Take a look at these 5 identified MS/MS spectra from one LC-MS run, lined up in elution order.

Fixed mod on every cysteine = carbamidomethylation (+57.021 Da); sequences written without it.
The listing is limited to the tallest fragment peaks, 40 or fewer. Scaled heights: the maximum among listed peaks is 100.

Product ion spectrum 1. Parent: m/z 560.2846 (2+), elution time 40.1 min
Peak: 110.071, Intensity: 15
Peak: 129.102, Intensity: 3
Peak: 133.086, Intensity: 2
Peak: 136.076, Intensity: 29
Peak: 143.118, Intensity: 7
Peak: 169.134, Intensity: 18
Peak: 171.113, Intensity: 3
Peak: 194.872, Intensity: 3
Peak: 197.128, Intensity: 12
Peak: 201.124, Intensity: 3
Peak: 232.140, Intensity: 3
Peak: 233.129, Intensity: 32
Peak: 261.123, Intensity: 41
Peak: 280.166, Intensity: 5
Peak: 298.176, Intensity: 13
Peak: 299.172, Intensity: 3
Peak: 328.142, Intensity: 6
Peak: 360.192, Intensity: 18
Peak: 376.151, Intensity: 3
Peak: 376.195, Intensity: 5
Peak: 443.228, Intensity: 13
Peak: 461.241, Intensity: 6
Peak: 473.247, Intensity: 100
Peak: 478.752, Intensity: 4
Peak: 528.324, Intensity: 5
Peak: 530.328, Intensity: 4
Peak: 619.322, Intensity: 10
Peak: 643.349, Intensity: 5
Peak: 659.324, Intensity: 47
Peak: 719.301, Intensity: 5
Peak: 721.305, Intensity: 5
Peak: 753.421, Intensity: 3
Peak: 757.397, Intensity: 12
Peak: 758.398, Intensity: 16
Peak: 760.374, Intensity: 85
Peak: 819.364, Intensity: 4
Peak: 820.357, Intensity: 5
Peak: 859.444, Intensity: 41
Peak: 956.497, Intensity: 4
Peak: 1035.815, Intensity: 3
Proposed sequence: YPVTWPGSGR
Match confidence: confident, 99%
Next best: -
Explained intensity: 79%
Source protein: Protein FAM163A (FAM163A, Q96GL9)
Species: Homo sapiens
Neutral mass: 1118.555 Da
Residues the ladder does not order: G7-S8, G9-R10
Matched peaks:
136.076,Imm-Y
169.134,int PV-CO
197.128,int PV
201.124,int VT
232.140,y_2
233.129,a_2
261.123,b_2
280.166,int PVT-H2O
298.176,int PVT
360.192,b_3
376.195,y_4
443.228,b_4-H2O
461.241,b_4
473.247,y_5
478.752,y_9++
659.324,y_6
760.374,y_7
859.444,y_8
956.497,y_9

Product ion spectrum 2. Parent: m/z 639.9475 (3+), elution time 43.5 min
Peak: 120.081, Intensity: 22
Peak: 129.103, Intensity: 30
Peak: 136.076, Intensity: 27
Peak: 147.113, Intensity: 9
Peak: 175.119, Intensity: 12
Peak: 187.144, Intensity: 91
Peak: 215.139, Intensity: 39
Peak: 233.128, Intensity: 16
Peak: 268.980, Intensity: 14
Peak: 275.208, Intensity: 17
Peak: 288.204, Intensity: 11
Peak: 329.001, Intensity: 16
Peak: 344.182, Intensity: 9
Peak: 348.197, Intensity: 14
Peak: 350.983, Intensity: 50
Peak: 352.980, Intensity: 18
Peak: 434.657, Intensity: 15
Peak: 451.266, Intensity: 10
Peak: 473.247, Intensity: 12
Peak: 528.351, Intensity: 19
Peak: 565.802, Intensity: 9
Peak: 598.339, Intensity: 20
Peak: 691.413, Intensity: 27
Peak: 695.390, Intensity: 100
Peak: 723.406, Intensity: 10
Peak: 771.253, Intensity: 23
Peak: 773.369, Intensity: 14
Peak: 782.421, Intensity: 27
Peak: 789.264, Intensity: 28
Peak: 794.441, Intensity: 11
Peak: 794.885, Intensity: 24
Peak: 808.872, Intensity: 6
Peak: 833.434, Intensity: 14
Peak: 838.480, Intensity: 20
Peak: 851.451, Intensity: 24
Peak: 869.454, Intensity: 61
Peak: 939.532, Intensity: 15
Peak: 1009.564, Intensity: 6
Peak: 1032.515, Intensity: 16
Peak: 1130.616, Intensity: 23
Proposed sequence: (ac)-HCTTCSPYSSPFYIR
Match confidence: confident, 99%
Next best: -
Explained intensity: 44%
Source protein: Protein FAM163A (FAM163A, Q96GL9)
Species: Homo sapiens
Neutral mass: 1916.821 Da
Residues the ladder does not order: H1-S6
Matched peaks:
120.081,Imm-F
136.076,Imm-Y
175.119,y_1
288.204,y_2
348.197,y_5++
434.657,b_7-H2O++
451.266,y_3
598.339,y_4
695.390,y_5
771.253,b_6-H2O
782.421,y_6
789.264,b_6
851.451,y_7-H2O
869.454,y_7
1032.515,y_8

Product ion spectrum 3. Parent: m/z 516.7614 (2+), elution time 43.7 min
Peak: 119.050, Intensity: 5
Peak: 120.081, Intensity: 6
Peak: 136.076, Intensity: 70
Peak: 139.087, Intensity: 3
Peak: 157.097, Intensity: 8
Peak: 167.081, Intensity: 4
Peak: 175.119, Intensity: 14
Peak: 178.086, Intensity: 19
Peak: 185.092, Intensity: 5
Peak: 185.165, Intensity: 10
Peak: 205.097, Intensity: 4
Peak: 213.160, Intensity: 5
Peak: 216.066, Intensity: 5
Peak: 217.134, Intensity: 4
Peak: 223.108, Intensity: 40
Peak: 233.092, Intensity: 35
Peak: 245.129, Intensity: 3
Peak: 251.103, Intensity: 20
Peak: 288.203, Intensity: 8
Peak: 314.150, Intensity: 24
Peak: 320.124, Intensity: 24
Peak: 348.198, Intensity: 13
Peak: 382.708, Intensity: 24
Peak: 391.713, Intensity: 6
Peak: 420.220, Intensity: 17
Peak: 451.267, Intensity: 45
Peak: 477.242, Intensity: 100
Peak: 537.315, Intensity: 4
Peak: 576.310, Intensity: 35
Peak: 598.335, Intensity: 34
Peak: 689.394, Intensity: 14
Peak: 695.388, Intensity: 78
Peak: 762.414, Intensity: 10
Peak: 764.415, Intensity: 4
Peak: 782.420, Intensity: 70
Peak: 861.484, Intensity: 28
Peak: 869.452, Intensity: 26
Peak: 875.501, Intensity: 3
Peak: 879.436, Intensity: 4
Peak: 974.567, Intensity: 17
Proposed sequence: YSSPFYIR
Match confidence: confident, 99%
Next best: -
Explained intensity: 64%
Source protein: Protein FAM163A (FAM163A, Q96GL9)
Species: Homo sapiens
Neutral mass: 1031.508 Da
Residues the ladder does not order: none
Matched peaks:
120.081,Imm-F
136.076,Imm-Y
157.097,int SP-CO
167.081,int SP-H2O
175.119,y_1
185.092,int SP
217.134,int PF-CO
223.108,a_2
233.092,b_2-H2O
245.129,int PF
251.103,b_2
288.203,y_2
320.124,b_3-H2O
348.198,y_5++
382.708,y_6-H2O++
391.713,y_6++
451.267,y_3
598.335,y_4
695.388,y_5
764.415,y_6-H2O
782.420,y_6
869.452,y_7

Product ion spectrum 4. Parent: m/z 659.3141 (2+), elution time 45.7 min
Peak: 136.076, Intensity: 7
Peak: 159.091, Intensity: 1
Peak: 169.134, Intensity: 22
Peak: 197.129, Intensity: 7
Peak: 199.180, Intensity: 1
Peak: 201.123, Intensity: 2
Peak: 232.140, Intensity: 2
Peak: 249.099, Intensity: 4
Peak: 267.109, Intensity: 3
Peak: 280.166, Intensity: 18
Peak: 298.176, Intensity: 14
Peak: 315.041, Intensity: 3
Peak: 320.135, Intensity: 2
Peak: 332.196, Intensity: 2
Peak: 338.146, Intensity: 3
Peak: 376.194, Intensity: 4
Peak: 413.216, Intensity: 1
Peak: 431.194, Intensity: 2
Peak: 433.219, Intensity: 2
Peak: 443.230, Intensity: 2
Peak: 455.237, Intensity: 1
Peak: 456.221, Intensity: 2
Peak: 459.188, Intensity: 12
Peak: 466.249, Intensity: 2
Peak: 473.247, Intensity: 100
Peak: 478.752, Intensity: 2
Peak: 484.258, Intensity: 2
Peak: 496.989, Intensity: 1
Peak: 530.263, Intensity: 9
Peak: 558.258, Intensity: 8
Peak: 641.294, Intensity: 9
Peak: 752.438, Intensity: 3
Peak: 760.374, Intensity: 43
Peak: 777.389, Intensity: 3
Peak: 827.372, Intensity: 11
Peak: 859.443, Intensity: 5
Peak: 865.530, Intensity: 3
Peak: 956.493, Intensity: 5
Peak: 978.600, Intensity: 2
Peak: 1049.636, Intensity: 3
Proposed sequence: (pyro)-QSYPVTWPGSGR
Match confidence: confident, 99%
Next best: -
Explained intensity: 88%
Source protein: Protein FAM163A (FAM163A, Q96GL9)
Species: Homo sapiens
Neutral mass: 1316.614 Da
Residues the ladder does not order: Q1-Y3, T6-W7, G9-S10, G11-R12
Matched peaks:
136.076,Imm-Y
159.091,Imm-W
169.134,int PV-CO
197.129,int PV
201.123,int VT
232.140,y_2
280.166,int PVT-H2O
298.176,int PVT
376.194,y_4
431.194,a_4
455.237,y_5-H2O
456.221,y_5-NH3
459.188,b_4
473.247,y_5
478.752,y_9++
484.258,int PVTW
530.263,a_5
558.258,b_5
641.294,b_6-H2O
760.374,y_7
827.372,b_7-H2O
859.443,y_8
956.493,y_9

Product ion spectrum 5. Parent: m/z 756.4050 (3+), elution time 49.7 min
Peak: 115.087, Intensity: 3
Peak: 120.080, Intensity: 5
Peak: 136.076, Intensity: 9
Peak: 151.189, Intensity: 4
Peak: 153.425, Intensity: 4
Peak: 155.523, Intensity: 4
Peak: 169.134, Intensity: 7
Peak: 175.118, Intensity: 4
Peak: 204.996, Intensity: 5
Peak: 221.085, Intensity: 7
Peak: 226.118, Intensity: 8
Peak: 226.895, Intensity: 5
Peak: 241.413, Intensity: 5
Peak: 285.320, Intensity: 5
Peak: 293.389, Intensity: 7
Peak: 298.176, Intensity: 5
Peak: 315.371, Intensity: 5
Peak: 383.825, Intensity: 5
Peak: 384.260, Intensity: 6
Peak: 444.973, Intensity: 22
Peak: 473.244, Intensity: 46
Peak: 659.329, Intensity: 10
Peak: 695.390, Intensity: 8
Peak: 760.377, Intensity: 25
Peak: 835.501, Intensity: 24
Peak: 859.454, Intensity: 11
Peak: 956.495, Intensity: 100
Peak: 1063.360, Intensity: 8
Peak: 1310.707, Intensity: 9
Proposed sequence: GPPSLKLAAPQSYPVTWPGSGR picked at isotope +1
Match confidence: fairly confident, 90%
Next best: -
Explained intensity: 72%
Source protein: Protein FAM163A (FAM163A, Q96GL9)
Species: Homo sapiens
Neutral mass: 2266.193 Da (M+1 peak)
Residues the ladder does not order: G1-A9, P10-Y13, P18-G21
Matched peaks:
136.076,Imm-Y
175.118,y_1
226.118,int PQ
298.176,int PSL
384.260,int KLAA
473.244,y_5
659.329,y_6
695.390,b_14-H2O++
760.377,y_7
835.501,b_9
859.454,y_8
956.495,y_9
1310.707,b_13

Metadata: Sample: Homo sapiens. Fragmentation | HCD.